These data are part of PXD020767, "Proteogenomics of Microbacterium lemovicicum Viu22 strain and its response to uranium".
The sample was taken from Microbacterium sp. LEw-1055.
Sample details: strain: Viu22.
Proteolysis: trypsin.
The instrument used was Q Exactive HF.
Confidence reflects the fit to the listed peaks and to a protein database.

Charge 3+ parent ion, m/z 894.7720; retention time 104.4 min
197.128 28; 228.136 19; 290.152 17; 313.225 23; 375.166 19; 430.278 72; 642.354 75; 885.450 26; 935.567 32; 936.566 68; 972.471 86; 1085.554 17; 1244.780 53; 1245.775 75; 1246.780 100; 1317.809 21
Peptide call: VAVESGADAIYPGYGFLSENPDLAAR [low, 60%]
Measured neutral mass: 2681.294 Da
Annotated peaks: 375.166: int. PGYG | 430.278: y4+ | 642.354: y6+ | 972.471: y9+ | 1085.554: y10+